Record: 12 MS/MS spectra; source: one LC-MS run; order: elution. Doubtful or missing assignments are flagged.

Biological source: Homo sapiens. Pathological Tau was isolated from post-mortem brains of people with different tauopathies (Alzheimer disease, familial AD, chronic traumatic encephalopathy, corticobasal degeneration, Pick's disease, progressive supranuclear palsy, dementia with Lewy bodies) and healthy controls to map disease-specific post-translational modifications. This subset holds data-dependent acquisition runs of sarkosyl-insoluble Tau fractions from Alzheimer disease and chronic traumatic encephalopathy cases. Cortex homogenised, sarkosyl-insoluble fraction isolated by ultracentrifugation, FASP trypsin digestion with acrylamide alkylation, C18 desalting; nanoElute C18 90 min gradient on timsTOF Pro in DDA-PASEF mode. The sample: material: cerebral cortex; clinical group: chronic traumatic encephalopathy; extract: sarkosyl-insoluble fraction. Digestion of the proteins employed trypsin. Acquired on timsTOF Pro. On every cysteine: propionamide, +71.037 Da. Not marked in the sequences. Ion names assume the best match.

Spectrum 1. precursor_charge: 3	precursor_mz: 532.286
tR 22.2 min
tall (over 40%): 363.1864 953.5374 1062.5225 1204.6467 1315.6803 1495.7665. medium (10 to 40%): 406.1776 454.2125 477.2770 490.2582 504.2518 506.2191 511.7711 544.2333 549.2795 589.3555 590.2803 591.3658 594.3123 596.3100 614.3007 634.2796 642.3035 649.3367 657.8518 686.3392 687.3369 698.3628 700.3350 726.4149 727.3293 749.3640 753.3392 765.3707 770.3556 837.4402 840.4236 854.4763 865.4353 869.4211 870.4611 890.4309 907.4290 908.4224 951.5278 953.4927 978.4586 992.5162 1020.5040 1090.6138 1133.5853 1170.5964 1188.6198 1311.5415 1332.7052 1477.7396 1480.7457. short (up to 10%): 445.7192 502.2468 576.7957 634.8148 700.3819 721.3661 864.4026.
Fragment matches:
1495.77: y12
1315.68: y11-NH3
1204.65: y10
363.19: y3
953.54: y8
726.41: y6
1332.71: y11
854.48: y7
1090.61: y9
657.85: y11-H2O²⁺
869.42: b7
589.36: y5
837.44: y7-NH3
642.30: b5
1477.74: y12-H2O
477.28: y8²⁺
594.31: y10-NH3²⁺
Best candidate: VYQNHVQHLISEK (0.99)

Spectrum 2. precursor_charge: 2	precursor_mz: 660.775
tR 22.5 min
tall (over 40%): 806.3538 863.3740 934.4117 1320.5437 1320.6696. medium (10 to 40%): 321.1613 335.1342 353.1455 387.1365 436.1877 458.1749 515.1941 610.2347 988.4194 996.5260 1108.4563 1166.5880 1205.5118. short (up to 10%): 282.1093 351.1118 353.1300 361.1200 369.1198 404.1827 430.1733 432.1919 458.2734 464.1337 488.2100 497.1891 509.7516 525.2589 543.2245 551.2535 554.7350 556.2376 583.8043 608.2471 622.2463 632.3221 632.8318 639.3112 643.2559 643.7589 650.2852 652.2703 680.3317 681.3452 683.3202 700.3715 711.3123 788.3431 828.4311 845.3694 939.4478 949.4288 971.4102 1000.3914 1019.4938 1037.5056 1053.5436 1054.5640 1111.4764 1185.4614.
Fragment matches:
863.37: y7
934.41: y8
806.35: y6
1320.54: precursor
610.23: y4
1205.51: y10
1108.46: y9
387.14: b3
321.16: y2
436.19: y3
515.19: b5
458.17: b4
554.74: y9²⁺
711.31: b7
652.27: precursor-NH3²⁺
845.37: y7-H2O
369.12: b3-H2O
683.32: a7
432.19: y7²⁺
1000.39: b9
788.34: y6-H2O
497.19: b5-H2O
Best candidate: DPCAGPVCDCK (0.99)

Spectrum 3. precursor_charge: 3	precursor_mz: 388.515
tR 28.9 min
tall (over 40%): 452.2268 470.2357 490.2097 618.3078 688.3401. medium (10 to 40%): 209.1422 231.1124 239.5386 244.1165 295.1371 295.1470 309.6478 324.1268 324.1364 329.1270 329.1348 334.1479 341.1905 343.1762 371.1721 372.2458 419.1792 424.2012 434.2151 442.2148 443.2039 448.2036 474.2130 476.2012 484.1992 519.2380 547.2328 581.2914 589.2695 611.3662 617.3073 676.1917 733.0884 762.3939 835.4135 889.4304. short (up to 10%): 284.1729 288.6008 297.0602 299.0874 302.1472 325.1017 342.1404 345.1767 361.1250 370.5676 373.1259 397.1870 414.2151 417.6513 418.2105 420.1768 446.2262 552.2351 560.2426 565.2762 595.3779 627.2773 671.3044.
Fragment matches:
470.24: y4
688.34: y6
452.23: y4-H2O
490.21: internal PCFA
329.13: b3
617.31: y5
547.23: b5
341.19: y3
519.24: a5
448.20: a4
476.20: b4
835.41: y7
671.30: y6-NH3
418.21: y7²⁺
284.17: y2
Best candidate: GPCFAFEGHK (0.99)

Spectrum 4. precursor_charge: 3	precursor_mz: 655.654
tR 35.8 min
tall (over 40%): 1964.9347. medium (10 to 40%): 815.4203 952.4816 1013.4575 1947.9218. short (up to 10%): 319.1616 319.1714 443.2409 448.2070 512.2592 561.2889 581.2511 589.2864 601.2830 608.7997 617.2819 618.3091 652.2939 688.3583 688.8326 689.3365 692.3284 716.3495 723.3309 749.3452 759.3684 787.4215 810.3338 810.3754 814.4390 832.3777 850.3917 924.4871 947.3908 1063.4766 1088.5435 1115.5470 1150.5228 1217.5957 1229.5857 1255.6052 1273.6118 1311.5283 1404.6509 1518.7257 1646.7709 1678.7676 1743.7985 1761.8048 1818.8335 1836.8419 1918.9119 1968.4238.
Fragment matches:
1964.93: precursor
815.42: b7
952.48: b8
1013.46: y9
1150.52: y10
716.35: b6
850.39: y8
1761.80: b15
1404.65: b12
1273.61: b11
787.42: a7
1115.55: b9
749.35: y7
617.28: b5
1818.83: b16
1646.77: b14
319.16: y3
924.49: a8
688.36: a6
692.33: y6
448.21: y4
1255.61: b11-H2O
1743.80: b15-H2O
832.38: y8-H2O
608.80: b10²⁺
759.37: b13²⁺
443.24: b4
561.29: y5
589.29: a5
Best candidate: RGQTCVVHYTGMLEDGK (0.99)

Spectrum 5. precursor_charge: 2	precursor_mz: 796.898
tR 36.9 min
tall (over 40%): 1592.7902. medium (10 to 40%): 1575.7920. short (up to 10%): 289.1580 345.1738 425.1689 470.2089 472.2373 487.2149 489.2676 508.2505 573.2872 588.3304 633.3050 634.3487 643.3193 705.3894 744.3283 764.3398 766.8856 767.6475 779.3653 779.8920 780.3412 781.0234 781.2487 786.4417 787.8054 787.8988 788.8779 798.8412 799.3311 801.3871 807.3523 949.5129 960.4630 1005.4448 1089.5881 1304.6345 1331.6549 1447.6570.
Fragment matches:
807.35: b6
786.44: y7
633.31: b5
472.24: y4-NH3
489.27: y4
1304.63: y11-H2O
1005.44: b8
1331.65: b11
588.33: y5
960.46: y8
787.90: precursor-H2O²⁺
Best candidate: RNQSFCPTVNLDK (0.90)

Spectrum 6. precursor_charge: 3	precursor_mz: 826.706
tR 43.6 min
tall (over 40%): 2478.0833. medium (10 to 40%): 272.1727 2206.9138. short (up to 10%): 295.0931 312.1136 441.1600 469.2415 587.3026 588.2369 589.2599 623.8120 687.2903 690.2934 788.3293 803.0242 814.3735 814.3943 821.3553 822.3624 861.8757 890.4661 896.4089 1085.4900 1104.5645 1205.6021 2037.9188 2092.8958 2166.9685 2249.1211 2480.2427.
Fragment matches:
2478.08: precursor
2206.91: b20
272.17: y2
2166.97: y20
2037.92: y19
814.37: y8
441.16: b3
687.29: b5
788.33: b6
312.11: b2
589.26: y5
896.41: y17²⁺
469.24: internal PGADK
Best candidate: CHEFVTFSCPGADKGPASDDPR (0.90)

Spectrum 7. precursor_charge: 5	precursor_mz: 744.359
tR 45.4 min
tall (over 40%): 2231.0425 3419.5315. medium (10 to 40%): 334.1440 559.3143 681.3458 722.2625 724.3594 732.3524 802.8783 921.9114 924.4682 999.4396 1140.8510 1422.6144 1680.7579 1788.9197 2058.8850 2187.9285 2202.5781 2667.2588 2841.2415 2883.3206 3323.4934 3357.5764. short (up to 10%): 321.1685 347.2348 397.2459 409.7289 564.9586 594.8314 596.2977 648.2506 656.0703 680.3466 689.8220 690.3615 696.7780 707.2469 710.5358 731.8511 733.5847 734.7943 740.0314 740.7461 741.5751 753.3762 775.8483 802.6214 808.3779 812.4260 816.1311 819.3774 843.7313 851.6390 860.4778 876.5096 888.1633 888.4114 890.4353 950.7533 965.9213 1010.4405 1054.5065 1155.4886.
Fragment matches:
3419.53: y30
2058.89: y18
2841.24: y25-NH3
1788.92: b16
724.36: y6
921.91: y16²⁺
924.47: y8
2187.93: y19
559.31: b10²⁺
775.85: y14²⁺
740.75: precursor-H2O⁵⁺
690.36: internal PDLVHQ
594.83: b11²⁺
680.35: b18³⁺
347.23: y3
860.48: y8-CH4SO
Best candidate: VAKPDLVHQEAVDKEESYESSGEHESLTM[+15.9949]ESLK (0.90)

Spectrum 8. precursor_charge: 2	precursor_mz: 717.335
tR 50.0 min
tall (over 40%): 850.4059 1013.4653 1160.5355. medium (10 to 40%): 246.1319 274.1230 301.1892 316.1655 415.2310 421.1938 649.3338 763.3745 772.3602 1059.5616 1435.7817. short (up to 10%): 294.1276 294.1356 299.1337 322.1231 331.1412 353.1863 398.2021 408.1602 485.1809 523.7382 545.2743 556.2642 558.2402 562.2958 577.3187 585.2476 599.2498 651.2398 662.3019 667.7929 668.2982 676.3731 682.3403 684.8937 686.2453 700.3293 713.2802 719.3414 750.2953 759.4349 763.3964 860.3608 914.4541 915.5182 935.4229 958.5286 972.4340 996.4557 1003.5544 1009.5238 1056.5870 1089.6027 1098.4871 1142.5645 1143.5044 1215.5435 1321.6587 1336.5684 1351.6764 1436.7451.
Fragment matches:
1160.54: y10
1013.47: y9
850.41: y8
301.19: y3
316.17: y6-H2O²⁺
649.33: y6
763.37: y7
274.12: b2
415.23: y4
246.13: a2
421.19: b3
562.30: y5
668.30: y11²⁺ 13C
667.79: y11²⁺
996.46: y9-NH3
545.27: y5-NH3
398.20: y4-NH3
322.12: internal CF
1143.50: y10-NH3
294.13: internal CF-CO
Best candidate: VCFYSNSFNPGK (0.99)

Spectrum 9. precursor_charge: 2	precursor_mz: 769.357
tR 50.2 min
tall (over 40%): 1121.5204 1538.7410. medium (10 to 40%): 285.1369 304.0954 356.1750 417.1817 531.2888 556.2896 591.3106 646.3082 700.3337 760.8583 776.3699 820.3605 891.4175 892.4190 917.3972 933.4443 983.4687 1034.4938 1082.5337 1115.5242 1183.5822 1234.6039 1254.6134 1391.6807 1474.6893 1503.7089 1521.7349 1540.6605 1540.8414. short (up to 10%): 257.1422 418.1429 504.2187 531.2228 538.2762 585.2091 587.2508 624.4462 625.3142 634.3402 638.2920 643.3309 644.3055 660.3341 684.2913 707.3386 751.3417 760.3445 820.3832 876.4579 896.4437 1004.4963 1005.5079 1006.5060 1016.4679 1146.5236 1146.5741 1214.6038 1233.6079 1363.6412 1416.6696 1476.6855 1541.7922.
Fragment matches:
1121.52: y10
820.36: y7
1034.49: y9
933.44: y8
1234.60: y11
304.10: b2
417.18: b3
646.31: y6
531.29: y5
700.33: b6-H2O
760.34: precursor-H2O²⁺
1016.47: y9-H2O
504.22: b4
1363.64: y12
587.25: b5-H2O
Best candidate: CELSTLCDGGELR (0.99)

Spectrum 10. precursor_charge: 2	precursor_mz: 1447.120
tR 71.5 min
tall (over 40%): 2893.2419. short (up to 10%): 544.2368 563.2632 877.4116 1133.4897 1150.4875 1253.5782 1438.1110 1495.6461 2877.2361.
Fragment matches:
2893.24: precursor
1438.11: precursor-H2O²⁺
1150.49: b10
544.24: b5
563.26: y4
877.41: y7
1495.65: y12
Best candidate: EAQNTCAM[+15.9949]LTTFNEIDM[+15.9949]SNIQEMR (0.60)

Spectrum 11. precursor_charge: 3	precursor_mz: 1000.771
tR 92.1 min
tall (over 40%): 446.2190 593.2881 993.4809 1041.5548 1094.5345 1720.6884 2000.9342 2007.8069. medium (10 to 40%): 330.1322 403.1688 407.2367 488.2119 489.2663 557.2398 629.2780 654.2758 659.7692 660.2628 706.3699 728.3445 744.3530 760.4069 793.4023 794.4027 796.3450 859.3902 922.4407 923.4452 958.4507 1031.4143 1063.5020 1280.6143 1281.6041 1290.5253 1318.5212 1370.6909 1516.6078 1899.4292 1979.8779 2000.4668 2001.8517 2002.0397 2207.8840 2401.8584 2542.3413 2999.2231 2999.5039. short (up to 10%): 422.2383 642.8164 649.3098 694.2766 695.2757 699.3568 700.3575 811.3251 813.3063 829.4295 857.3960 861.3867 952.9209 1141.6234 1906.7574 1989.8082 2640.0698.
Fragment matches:
446.22: y3
593.29: y4
993.48: y8
1094.53: y9
1720.69: b14
2007.81: b16
706.37: y5
794.40: y6 13C
793.40: y6
1290.53: a11
922.44: y7
2207.88: b18
1318.52: b11
488.21: internal WTAE
407.24: b4-H2O
1280.61: y10
1906.76: b15
1989.81: b16-H2O
Best candidate: EPVVNDEM[+15.9949]CDVCEVWTAESLFPCR (0.90)
Likely also present: DDVIGEVMVPLAGVDPSTGK (2+, m/z 1000.01): b3 330.13, y5 489.27, b6 629.28, b7 728.34, b8 859.39, b9 958.45, y11 1041.55

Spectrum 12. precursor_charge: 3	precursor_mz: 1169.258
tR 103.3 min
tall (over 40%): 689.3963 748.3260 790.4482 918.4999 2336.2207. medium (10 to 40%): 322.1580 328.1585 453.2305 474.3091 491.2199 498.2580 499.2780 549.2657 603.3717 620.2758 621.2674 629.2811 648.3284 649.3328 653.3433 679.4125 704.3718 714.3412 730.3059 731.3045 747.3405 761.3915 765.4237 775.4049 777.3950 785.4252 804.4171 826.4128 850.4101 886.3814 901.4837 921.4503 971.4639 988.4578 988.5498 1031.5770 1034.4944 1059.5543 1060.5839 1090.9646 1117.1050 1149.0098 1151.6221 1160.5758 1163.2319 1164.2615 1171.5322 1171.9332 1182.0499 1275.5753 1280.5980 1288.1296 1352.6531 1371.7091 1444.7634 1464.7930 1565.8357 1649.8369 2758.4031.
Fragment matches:
748.33: b7
790.45: y7
918.50: y8
689.40: y6
901.48: y8-NH3
474.31: y4
2758.40: y27
731.30: b7-NH3
620.28: b6
1031.58: y9
1565.84: y13
1163.23: precursor-H2O³⁺
1059.55: y20-NH3²⁺
730.31: b7-H2O
Best candidate: EYGQAAQPAAEGTPASLGAAVYEEILQTSQSIVR (0.60)